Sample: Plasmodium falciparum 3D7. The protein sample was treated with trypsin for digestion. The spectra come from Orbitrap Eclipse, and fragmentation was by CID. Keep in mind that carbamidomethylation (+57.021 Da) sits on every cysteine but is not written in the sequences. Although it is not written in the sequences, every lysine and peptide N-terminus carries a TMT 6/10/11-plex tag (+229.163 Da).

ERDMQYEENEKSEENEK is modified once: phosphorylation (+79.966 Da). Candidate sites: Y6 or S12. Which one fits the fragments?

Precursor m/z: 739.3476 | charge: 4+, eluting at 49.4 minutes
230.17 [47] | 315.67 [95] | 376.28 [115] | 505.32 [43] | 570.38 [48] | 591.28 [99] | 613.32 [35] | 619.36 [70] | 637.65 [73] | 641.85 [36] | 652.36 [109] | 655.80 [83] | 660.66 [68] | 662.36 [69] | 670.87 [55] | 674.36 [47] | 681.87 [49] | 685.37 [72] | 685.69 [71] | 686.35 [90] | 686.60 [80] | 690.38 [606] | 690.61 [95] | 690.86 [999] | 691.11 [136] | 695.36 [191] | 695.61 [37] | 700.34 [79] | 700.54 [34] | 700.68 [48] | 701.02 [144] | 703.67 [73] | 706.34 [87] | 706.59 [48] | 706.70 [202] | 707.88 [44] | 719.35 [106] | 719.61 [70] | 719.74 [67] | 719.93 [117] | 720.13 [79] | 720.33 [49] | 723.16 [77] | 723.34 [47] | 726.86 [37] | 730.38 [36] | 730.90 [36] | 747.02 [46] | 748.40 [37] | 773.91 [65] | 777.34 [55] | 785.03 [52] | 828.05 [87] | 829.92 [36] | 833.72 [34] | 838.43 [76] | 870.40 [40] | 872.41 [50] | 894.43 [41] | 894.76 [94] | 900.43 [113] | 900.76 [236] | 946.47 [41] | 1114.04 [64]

The modification is on S12: ERDMQYEENEKS[+79.9663]EENEK. What is seen for b7^2 at 591.28, b11^3 at 637.65 and b8^2 at 655.80 fits S12 and does not fit Y6.

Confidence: almost certain
Explained peaks: tag ion = 230.17; b3^2 = 315.67; y1 = 376.28; y2 = 505.32; b7^2 = 591.28; b3-NH3 = 613.32; y3 = 619.36; b11^3 = 637.65; y7-H3PO4^2 = 652.36; b8^2 = 655.80; y4 = 748.40; y9-H3PO4^2 = 773.91; b10^2 = 777.34; y10-H3PO4^2 = 838.43; b5-NH3 = 872.41; y6-H3PO4 = 946.47; y14-H3PO4^2 = 1114.04